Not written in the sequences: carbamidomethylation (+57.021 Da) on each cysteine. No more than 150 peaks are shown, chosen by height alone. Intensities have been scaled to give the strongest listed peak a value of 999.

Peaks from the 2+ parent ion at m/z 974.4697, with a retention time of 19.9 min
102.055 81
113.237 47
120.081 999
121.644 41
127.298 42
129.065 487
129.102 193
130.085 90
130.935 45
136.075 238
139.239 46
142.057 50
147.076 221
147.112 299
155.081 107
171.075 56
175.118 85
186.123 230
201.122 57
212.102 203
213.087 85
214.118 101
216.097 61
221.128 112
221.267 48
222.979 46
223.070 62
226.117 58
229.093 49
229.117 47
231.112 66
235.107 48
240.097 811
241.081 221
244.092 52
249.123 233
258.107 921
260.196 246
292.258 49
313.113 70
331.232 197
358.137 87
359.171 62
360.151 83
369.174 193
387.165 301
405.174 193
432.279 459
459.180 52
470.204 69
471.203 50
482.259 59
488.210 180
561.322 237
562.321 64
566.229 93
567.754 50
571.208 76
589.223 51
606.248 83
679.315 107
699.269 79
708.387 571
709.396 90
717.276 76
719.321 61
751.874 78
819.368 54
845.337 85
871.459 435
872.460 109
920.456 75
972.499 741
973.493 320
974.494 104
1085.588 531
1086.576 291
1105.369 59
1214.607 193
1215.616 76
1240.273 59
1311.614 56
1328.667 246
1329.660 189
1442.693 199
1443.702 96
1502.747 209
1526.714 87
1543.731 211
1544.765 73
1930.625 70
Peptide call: EQFTNNELTYFETALK (confidence 0.99)
Share of listed intensity explained: 62%
Cleavages seen: 12 of 15
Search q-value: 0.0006
Source protein: S5 DRBM domain-containing protein (DDB_G0293090, Q54CA5)
Residues: 248-263
Measured neutral mass: 1946.925 Da
Residues the ladder does not order: E1-Q2, T4-N5, N6-E7
Labelled peaks: 102.06 [a1] | 120.08 [immonium F] | 129.10 [y1-H2O] | 130.09 [y1-NH3] | 136.08 [immonium Y] | 147.11 [y1] | 216.10 [int TN] | 221.13 [int FT-CO] | 229.09 [int NN] | 231.11 [int FT-H2O] | 240.10 [b2-H2O] | 241.08 [b2-NH3] | 244.09 [int NE] | 249.12 [int FT] | 258.11 [b2] | 260.20 [y2] | 331.23 [y3] | 387.17 [b3-H2O] | 405.17 [b3] | 432.28 [y4] | 459.18 [int TNNE] | 488.21 [b4-H2O] | 561.32 [y5] | 562.32 [y5 13C] | 708.39 [y6] | 709.40 [y6 13C] | 717.28 [b6-NH3] | 845.34 [b7-H2O] | 871.46 [y7] | 872.46 [y7 13C] | 972.50 [y8] | 1085.59 [y9] | 1328.67 [y11] | 1329.66 [y11 13C]

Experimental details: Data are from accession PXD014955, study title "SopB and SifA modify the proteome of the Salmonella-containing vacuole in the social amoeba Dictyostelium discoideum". Species listed for the study: Dictyostelium discoideum and Salmonella enterica subsp. enterica serovar Typhimurium str. 14028S. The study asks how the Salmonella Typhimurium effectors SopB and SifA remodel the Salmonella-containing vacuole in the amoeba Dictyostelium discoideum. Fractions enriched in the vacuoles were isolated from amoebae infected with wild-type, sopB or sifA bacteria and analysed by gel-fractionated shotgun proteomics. Conditions of this sample: fraction: gel slice 2. The protease used was trypsin. Spectra were acquired by HCD fragmentation; the instrument was Q Exactive.